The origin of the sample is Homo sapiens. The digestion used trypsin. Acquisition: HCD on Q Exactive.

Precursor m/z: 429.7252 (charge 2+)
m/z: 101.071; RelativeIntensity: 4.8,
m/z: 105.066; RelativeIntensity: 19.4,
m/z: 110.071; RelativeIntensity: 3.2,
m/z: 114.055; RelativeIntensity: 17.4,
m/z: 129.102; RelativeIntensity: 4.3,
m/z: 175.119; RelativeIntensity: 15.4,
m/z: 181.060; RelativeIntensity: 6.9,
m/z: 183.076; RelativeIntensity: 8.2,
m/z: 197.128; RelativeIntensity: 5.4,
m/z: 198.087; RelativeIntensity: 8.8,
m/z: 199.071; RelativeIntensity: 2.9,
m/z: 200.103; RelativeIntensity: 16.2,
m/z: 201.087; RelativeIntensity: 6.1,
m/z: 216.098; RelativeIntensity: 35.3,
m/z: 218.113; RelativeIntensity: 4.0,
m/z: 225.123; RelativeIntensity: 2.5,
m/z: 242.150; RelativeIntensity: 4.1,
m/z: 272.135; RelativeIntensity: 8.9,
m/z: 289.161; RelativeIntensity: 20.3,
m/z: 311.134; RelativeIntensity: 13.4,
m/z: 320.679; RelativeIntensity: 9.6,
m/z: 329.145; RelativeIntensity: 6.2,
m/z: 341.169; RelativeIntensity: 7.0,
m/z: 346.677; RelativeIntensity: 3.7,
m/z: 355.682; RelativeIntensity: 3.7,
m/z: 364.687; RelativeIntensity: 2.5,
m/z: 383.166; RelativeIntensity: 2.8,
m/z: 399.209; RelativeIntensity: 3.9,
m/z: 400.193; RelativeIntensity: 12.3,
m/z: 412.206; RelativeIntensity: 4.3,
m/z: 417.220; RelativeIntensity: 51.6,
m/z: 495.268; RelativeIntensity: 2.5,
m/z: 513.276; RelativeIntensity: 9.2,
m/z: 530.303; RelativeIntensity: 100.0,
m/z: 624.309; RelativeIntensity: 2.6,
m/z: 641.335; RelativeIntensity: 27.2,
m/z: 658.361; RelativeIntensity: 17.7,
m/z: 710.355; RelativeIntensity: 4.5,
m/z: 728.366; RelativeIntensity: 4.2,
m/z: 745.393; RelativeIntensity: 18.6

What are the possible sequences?
[Acetyl]-ASQLQNR, probability 99%

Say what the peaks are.
y1	175.119
y2	289.161
y3	417.220
y4	530.303
y5	658.361
y6	745.393
b1	114.055
b2	201.087
b3	329.145
y2-NH3	272.135
y3-H2O	399.209
y3-NH3	400.193
y4-NH3	513.276
y5-NH3	641.335
y6-NH3	728.366
y6-NH3²⁺	364.687
b2-H2O	183.076
b3-H2O	311.134
int(SQ-H2O)	198.087
int(SQ)	216.098
int(QL)	242.150
imm. Q	101.071